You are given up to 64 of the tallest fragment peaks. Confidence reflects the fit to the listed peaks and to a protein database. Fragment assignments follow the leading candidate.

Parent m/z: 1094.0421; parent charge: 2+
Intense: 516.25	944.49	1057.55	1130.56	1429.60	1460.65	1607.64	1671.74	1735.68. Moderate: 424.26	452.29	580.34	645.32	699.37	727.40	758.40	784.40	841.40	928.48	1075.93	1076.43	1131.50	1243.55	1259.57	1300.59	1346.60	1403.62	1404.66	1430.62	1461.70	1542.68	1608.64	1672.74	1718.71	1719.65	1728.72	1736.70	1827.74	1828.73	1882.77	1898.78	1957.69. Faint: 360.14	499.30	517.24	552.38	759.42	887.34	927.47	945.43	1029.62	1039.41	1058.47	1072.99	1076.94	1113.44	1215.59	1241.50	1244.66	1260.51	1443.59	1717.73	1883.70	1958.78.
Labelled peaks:
* 360.14 = y3 +ANR
* 516.25 = y5 +GV
* 645.32 = y6 +E
* 758.40 = y7 +L
* 887.34 = y8 +E
* 944.49 = y9 +G
* 1130.56 = y10 +W
* 1259.57 = y11 +E
* 1346.60 = y12 +S
* 1403.62 = y13 +G
* 1460.65 = y14 +G
* 1607.64 = y15 +F
* 1735.68 = y16 +Q
* 452.29 = b1 +[TMTpro]-F
* 580.34 = b2 +Q
* 727.40 = b3 +F
* 784.40 = b4 +G
* 841.40 = b5 +G
* 928.48 = b6 +S
* 1057.55 = b7 +E
* 1243.55 = b8 +W
* 1300.59 = b9 +G
* 1429.60 = b10 +E
* 1542.68 = b11 +L
* 1671.74 = b12 +E
* 1728.72 = b13 +G
* 1827.74 = b14 +V
* 1898.78 = b15 +A
* 499.30 = y5-NH3
* 927.47 = y9-NH3
* 1113.44 = y10-NH3
* 1241.50 = y11-H2O
* 1443.59 = y14-NH3
* 1717.73 = y16-H2O
* 1718.71 = y16-NH3
* 1039.41 = b7-H2O
* 424.26 = a1
* 552.38 = a2
* 699.37 = a3
* 1029.62 = a7
* 1215.59 = a8
* 517.24 = y5 13C
* 759.42 = y7 13C
* 945.43 = y9 13C
* 1058.47 = b7 13C
* 1131.50 = y10 13C
* 1244.66 = b8 13C
* 1260.51 = y11 13C
* 1404.66 = y13 13C
* 1430.62 = b10 13C
* 1461.70 = y14 13C
* 1608.64 = y15 13C
* 1672.74 = b12 13C
* 1719.65 = y16-NH3 13C
* 1736.70 = y16 13C
* 1828.73 = b14 13C
Peptide: [TMTpro]-FQFGGSEWGELEGVANR
Certainty: 99%
PTMs: a TMTpro tag on the N-terminus | Calculated mass: 2186.0717 Da | Precursor error: -0.9 ppm | Neutral mass: 2186.070 Da | Residues the ladder does not order: N16-R17

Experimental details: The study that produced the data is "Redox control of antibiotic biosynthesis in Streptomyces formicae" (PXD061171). The sample under study is from Streptomyces formicae. The digest was prepared with trypsin. Acquisition details: instrument Orbitrap Eclipse, fragmentation CID. Expect fragment mass errors of up to 0.5 m/z.